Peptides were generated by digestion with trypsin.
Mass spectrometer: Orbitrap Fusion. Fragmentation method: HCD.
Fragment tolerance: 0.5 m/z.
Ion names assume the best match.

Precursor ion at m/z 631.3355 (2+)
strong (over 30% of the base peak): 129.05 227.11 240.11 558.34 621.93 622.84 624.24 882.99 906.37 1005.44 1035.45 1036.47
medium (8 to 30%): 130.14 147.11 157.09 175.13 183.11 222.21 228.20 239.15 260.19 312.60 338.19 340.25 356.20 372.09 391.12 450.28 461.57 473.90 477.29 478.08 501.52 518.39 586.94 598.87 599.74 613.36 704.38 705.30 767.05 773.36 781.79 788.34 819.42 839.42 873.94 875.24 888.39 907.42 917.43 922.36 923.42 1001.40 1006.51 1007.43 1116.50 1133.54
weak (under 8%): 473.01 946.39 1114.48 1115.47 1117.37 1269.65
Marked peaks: y2 at 227.11 | b2-H2O at 239.15 | b2-NH3 at 240.11 | b3-H2O at 338.19 | y3 at 340.25 | b3 at 356.20 | y4 at 477.29 | b10++ at 518.39 | b5 at 558.34 | b11++ at 586.94 | precursor-H2O++ at 621.93 | y7 at 704.38 | y7 13C at 705.30 | y8 at 819.42 | y9-H2O at 888.39 | y9 at 906.37 | y9 13C at 907.42 | b9 at 922.36 | b9 13C at 923.42 | y10 at 1005.44 | y10 13C at 1006.51 | b10 at 1035.45 | b10 13C at 1036.47 | y11-NH3 at 1116.50 | y11-NH3 13C at 1117.37 | y11 at 1133.54
Putative peptide: KQVSDGVAHIHA
How sure: near certain, 99%
PTMs: none | Formula: C54H88N18O17 | Calculated mass: 1260.6575 Da | Error: -0.8 ppm | Explained intensity: 50% | Bonds covered: 9 of 11 | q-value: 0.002 | Neutral mass: 1260.656 Da | Residues the ladder does not order: G6-A8